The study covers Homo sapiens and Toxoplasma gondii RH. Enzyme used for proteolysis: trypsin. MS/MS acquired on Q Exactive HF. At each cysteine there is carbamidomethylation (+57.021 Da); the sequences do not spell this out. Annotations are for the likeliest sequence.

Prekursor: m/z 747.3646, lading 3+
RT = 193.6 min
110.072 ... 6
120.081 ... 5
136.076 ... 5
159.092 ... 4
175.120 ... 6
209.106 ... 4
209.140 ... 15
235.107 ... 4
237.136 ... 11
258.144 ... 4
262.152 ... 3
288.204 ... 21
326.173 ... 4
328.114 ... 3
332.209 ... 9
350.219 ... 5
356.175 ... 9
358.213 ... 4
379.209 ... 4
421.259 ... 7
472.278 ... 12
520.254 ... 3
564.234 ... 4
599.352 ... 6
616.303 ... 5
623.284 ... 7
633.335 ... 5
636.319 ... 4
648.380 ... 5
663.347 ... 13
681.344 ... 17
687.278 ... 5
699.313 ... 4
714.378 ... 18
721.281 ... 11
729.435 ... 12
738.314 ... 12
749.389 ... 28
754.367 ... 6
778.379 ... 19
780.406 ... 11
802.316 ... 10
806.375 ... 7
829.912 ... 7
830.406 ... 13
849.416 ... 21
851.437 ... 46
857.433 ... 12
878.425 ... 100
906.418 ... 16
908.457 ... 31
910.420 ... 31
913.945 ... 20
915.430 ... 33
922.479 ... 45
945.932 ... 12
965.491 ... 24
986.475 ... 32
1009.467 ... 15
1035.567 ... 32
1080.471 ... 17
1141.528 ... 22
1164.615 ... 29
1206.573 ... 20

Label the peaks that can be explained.
immonium H at 110.072; immonium Y at 136.076; y1 at 175.120; a2 at 209.140; b2 at 237.136; y2 at 288.204; int PDD at 328.114; b3-H2O at 332.209; b3 at 350.219; b4 at 421.259; y5-CH4SO at 599.352; b6 at 633.335; y5 at 663.347; y6-CH4SO at 714.378; y6 at 778.379; b8 at 849.416; y7-CH4SO at 851.437; y15^2 at 910.420; y7 at 915.430; y8-CH4SO at 922.479; y16^2 at 945.932; y8 at 986.475; y9-CH4SO at 1035.567; b10 at 1141.528

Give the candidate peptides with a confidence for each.
HVIAPDDTYELAHDLM[Oxidation]DLR
Reliability: high, 99%
Runners-up: none found

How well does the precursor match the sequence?
The calculated m/z is 747.3599, so the error is +6.3 ppm.